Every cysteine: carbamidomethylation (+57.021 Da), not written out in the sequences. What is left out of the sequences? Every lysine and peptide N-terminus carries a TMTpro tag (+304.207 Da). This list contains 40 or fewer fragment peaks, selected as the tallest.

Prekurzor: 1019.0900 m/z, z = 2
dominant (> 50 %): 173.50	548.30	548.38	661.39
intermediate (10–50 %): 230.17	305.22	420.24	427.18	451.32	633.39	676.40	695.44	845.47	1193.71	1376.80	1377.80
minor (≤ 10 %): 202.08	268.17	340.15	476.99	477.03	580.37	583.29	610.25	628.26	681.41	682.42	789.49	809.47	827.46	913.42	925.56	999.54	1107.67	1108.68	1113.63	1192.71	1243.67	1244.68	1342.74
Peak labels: 451.32 y1 | 548.38 y2 | 695.44 y3 | 925.56 y5 | 1192.71 y8 | 1376.80 y10 | 809.47 y12++ | 420.24 b1 | 548.30 b2 | 661.39 b3 | 845.47 b5 | 999.54 b7 | 1243.67 b9 | 1342.74 b10 | 827.46 b5-H2O | 633.39 a3 | 268.17 int(PGL) | 583.29 int(PSPGLM) | 305.22 tag ion
Peptide call: DQIPSPGLMVFPK, high, 99%
Theoretical neutral mass: 2036.1626 Da; Error: +1.4 ppm; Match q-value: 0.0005; From protein: Sodium/potassium-transporting ATPase subunit beta-3 (Atp1b3, P97370); Protein's organism: Mus musculus; Neutral mass: 2036.165 Da; Stretches of unproven order: P4-S5, P6-G7

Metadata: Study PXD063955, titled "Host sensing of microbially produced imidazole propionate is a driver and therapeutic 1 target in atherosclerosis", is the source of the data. The sample was sourced from Mus musculus. The proteins underwent trypsin digestion. MS2 spectra: HCD, acquired on Orbitrap Fusion.